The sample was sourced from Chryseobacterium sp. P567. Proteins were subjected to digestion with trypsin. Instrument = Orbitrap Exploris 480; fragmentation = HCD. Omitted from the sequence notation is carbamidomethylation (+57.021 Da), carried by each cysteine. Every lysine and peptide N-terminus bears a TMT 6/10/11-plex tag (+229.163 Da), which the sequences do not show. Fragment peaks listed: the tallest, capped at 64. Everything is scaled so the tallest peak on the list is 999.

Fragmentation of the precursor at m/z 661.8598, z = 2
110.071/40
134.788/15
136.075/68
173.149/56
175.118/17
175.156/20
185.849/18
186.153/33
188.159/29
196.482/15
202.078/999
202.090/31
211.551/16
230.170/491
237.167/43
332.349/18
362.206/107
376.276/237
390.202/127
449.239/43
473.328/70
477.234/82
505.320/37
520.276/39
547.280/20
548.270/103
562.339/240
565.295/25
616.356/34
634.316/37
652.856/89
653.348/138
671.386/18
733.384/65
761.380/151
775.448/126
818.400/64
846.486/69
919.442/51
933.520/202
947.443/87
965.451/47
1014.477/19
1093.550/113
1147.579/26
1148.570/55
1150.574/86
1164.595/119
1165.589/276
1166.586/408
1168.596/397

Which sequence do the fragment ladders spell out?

The 2+ precursor at m/z 661.8598 corresponds to a neutral mass of 1321.705 Da.

y ions, from the C-terminus, starting at water plus a proton (19.018):
y1 376.276: +357.258 = K(+229.16)
y2 505.320: +129.044 = E
y3 562.339: +57.019 = G
y5 775.448: +213.109 = tentatively G + R, or N + V, order unknown
y6 846.486: +71.038 = A
y7 933.520: +87.034 = S
From: last y ion; to: whole peptide (MH+); difference: 389.19 = C(+57.02) with the terminal +229.16

b series from the N-terminal end, starting value H+ (1.007):
b1 390.202: +389.195 = C(+57.02) with the terminal +229.16
b2 477.234: +87.032 = S
b3 548.270: +71.036 = A
b5 761.380: +213.110 = tentatively G + R, or N + V, order unknown
b6 818.400: +57.020 = G
b7 947.443: +129.043 = E
From the end of the b ladder to the whole peptide (MH+, less water): 357.26 = K(+229.16)

Result: CSA{213.110}GEK, incomplete where a mass is shown.

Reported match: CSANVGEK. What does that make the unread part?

The gap of 213.110 is NV, calculated 213.111.
The whole peptide comes to 1321.707 Da, against 1321.705 measured.

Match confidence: confident, 99%
Identified fragments: y1 376.276 | y2 505.320 | y3 562.339 | y5 775.448 | y6 846.486 | y7 933.520 | b1 390.202 | b2 477.234 | b3 548.270 | b5 761.380 | b6 818.400 | b7 947.443 | a1 362.206 | a2 449.239 | a3 520.276 | a5 733.384 | precursor-H2O++ 652.856 | precursor-NH3++ 653.348 | cleaved tag 230.170